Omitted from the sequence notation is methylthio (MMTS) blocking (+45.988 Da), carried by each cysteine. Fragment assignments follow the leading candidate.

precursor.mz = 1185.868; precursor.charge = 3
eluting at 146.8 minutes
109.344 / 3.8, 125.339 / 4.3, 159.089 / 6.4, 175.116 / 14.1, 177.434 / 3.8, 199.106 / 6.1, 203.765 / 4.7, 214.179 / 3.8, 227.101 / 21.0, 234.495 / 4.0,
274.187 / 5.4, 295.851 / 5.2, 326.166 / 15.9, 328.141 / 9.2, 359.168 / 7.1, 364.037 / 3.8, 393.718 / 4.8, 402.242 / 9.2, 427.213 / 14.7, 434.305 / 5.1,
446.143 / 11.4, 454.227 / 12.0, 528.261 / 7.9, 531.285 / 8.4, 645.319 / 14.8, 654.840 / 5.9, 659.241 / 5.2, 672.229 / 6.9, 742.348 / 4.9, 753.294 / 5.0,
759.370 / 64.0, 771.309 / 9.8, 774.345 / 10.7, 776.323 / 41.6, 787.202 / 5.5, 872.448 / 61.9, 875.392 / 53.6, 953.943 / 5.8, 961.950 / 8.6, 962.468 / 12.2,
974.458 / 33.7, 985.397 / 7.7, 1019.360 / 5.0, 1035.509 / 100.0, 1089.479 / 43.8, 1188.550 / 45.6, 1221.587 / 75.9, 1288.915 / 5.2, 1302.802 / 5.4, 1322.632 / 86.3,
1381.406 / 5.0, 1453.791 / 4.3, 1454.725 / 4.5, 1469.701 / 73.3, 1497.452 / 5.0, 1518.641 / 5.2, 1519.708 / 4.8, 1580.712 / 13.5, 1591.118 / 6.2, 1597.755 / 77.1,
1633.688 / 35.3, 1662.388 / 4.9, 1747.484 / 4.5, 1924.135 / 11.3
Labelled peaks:
175.116	y1
274.187	y2
402.242	y3
531.285	y4
645.319	y5
759.370	y6
872.448	y7
1035.509	y8
1221.587	y9
1322.632	y10
1469.701	y11
1597.755	y12
199.106	b2
427.213	b4
528.261	b5
776.323	b7
875.392	b8
974.458	b9
1089.479	b10
1188.550	b11
1633.688	b15
659.241	b6-H2O
227.101	internal-PE
326.166	internal-PEV
454.227	internal-PEVQ
159.089	immonium W
Possible identities:
- TPEVTCVVVDVSQDDPEVQFTWYINNEQVR (firm)
Modified residues: only the fixed ones
Explained intensity: 80%
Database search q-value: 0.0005
Measured neutral mass: 3554.582 Da
Order not fixed by the main ion series: T1-P2, E3-V4, C6-V7, S12-D15, P16-V18

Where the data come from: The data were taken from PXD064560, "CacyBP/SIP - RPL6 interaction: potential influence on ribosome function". Sample origin: Mus musculus. Digestion protease: trypsin.